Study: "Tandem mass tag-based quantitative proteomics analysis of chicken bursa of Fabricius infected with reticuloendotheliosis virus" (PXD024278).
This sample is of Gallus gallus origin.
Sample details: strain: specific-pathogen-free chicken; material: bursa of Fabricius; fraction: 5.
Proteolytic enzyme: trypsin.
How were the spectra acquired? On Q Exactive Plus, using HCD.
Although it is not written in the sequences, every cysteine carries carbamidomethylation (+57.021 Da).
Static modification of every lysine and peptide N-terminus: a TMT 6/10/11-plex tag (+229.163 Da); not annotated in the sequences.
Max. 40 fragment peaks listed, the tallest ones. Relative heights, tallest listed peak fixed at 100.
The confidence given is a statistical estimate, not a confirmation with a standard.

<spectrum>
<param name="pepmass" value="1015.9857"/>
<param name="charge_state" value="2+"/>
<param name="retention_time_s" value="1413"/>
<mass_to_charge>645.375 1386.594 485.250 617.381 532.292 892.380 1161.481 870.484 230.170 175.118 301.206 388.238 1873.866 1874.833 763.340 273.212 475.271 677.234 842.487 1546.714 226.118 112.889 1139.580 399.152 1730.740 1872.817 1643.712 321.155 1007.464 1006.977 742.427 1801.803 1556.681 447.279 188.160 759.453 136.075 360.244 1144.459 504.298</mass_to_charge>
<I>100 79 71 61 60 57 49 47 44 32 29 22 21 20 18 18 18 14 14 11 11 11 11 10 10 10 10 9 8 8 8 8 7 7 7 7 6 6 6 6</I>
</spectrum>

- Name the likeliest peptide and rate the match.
  #1 ASSGLPQPGDEYDFYR: firm, 99%

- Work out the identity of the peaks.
  - imm. Y, 136.075
- y1, 175.118
- int(PQ), 226.118
- cleaved tag, 230.170
- a1, 273.212
- b1, 301.206
- y2-NH3, 321.155
- a2, 360.244
- b2, 388.238
- int(PGDE), 399.152
- a3, 447.279
- b3, 475.271
- y3, 485.250
- a4, 504.298
- b4, 532.292
- a5, 617.381
- b5, 645.375
- int(PGDEYD), 677.234
- b6, 742.427
- y5, 763.340
- a7, 842.487
- b7, 870.484
- y6, 892.380
- prec-H2O²⁺, 1006.977
- prec-NH3²⁺, 1007.464
- b10, 1139.580
- y9-NH3, 1144.459
- y9, 1161.481
- y11, 1386.594
- b13, 1546.714

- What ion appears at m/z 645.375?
  m/z 645.375 is labelled b5, which refers to the first 5 residues (ASSGL), charge 1+.

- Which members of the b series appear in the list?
  b1, b2, b3, b4, b5, b6, b7, b10 and b13.

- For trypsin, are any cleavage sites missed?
  No, none.